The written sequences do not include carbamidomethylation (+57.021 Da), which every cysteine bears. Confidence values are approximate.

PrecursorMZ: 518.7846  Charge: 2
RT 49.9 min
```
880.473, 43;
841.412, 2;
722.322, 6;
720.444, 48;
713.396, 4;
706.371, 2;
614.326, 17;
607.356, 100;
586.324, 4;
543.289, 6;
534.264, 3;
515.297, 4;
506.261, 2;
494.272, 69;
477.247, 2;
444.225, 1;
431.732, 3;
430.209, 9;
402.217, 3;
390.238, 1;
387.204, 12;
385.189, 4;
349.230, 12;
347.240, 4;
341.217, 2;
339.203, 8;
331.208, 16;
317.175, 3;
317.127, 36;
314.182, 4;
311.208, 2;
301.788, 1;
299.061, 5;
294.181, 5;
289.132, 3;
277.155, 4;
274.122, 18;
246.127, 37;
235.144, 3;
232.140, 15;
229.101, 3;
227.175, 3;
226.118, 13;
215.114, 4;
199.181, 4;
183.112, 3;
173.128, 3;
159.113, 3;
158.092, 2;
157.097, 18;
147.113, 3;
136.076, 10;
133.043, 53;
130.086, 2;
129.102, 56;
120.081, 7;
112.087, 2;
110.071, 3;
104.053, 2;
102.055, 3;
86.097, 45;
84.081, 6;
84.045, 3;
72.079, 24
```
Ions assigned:
232.14: y2
331.21: y3
494.27: y4
607.36: y5
720.44: y6
880.47: y7
157.10: b2
317.13: b3
430.21: b4
543.29: b5
158.09: y1-17
215.11: y2-17
314.18: y3-17
477.25: y4-17
129.10: a2
289.13: a3
402.22: a4
515.30: a5
199.18: int LL-28
227.18: int LL
246.13: int CL-28
274.12: int CL
277.16: int LY
387.20: int CLL
390.24: int LLY
72.08: imm(V)
86.10: imm(L/I)
112.09: imm(R-17)
133.04: imm(C(cam))
136.08: imm(Y)
Sequences that fit: {"GVCLLYVGR": "99%"}
Mods: only the fixed ones
Molecular formula: C46H77N13O12S
Mass error: +1.1 ppm
Explained intensity: 82%
Backbone bonds with an ion: 6 of 8
Protein: Tetratricopeptide repeat protein 15 (SMACR_01102, A0A8S8ZTX9)
Protein positions: 423-431
Observed mass: 1035.555 Da
Residues whose order the peaks leave open: G1-V2, G8-R9

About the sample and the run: Species sampled: Sordaria macrospora. Sample details: strain: R19027 (wild type); genotype: wild type; genome: PRJNA391581; material: mycelium; time: 7 days; medium: BMM liquid medium; method: trypsin digestion, pH 8. The protease used was trypsin.